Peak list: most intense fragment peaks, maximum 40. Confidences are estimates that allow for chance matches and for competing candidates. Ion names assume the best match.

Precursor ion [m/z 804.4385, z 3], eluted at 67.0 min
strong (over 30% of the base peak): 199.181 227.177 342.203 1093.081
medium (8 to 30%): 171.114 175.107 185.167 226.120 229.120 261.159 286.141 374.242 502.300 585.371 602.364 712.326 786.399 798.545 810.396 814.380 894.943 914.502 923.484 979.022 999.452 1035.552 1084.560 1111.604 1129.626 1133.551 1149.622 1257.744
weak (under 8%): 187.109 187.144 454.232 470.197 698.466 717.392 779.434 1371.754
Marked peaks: a2 = 199.181, b2 = 227.177, internal LD = 229.120, y2 = 261.159, b3 = 342.203, y3 = 374.242, y4 = 502.300, b7-H2O = 810.396, y15++ = 914.502, y16++ = 979.022, y17++ = 1035.552, y18-NH3++ = 1084.560, y18++ = 1093.081, y9-H2O = 1111.604, y9 = 1129.626, y19++ = 1149.622, y11 = 1371.754
Ranking:
1. ILDLEEDVLNKEKEQLQLNK	0.99
Modified residues: none; Formula: C105H179N27O37; Monoisotopic mass: 2410.2955 Da; Share of listed intensity explained: 67%; Bonds covered: 10 of 19; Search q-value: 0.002; Neutral mass: 2410.294 Da; Order not shown by the fragments: E6-L9, N10-K11, E12-L16, N19-K20

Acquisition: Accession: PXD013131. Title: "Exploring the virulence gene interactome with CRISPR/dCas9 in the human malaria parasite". Sampled organism(s): Plasmodium falciparum 3D7. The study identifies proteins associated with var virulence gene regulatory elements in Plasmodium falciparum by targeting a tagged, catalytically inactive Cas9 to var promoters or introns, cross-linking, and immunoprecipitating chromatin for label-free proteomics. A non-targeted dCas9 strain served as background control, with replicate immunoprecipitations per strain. Sample details: strain: 3D7. Proteins were digested with trypsin. The instrument in this experiment was Q Exactive HF-X; ions were fragmented by HCD.